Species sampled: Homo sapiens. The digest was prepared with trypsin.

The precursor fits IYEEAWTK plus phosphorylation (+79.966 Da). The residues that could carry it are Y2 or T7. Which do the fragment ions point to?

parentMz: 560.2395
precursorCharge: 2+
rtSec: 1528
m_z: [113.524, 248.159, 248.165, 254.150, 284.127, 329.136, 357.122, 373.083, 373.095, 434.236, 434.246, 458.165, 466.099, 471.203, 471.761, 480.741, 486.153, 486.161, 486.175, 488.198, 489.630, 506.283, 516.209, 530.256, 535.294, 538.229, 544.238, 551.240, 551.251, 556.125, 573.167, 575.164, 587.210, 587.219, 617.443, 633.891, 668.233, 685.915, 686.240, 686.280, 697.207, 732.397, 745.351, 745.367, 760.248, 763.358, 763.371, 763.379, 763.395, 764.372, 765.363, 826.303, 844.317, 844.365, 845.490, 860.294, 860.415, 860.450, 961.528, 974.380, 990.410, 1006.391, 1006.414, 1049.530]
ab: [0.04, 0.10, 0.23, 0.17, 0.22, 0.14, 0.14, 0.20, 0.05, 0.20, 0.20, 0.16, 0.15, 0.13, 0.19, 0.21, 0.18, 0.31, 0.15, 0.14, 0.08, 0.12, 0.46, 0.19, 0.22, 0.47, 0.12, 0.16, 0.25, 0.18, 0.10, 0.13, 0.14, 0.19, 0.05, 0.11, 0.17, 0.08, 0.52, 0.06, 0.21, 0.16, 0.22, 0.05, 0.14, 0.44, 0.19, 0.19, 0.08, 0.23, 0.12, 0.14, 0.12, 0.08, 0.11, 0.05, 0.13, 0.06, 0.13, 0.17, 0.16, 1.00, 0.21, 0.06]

Y2 accounts for b(3) at 486.161, b(5) at 686.240 and y(6) at 763.358, which T7 cannot do. So it is Y2: IY[Phospho]EEAWTK.

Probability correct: 95%
Fragment annotation:
  248.159 y(2)
  357.122 b(2)
  434.236 y(3)
  458.165 a(3)
  486.161 b(3)
  516.209 internal EEAW
  551.240 prec-H2O^2+
  668.233 b(5)-H2O
  686.240 b(5)
  745.351 y(6)-H2O
  763.358 y(6)
  1006.391 y(7)